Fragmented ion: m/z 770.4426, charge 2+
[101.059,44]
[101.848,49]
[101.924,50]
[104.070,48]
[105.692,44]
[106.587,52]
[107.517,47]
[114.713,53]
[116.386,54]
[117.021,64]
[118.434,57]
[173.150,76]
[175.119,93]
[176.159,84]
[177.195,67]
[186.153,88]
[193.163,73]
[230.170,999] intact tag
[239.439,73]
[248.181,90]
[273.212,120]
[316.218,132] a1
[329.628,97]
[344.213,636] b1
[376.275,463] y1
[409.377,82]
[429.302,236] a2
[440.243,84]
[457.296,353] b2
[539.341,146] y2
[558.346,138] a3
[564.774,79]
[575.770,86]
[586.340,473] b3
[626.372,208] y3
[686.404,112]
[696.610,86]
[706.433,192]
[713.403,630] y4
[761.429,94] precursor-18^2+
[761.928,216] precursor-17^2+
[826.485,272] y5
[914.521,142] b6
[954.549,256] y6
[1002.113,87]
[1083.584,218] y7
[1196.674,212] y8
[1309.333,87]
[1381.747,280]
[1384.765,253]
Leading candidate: [TMT6plex]-NIEQISSYK[TMT6plex]
Certainty: 0.99
Elemental formula: C63[13C]8H116N14[15N]2O21 | Monoisotopic mass: 1538.8710 Da | Precursor mass error: -0.2 ppm | Backbone bonds with an ion: 8 of 8 | Protein: Keratin, type I cytoskeletal 10 (KRT10, P13645) | Residues: 354-362 | Species: Homo sapiens | Observed mass: 1538.871 Da | Order not fixed by the main ion series: none

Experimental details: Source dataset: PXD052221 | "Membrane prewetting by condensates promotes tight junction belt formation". The sample analysed here came from Canis lupus familiaris. Sample details: strain: MDCK-II. Enzymatic digestion was performed using trypsin. What were the spectra measured on? Orbitrap Fusion Lumos.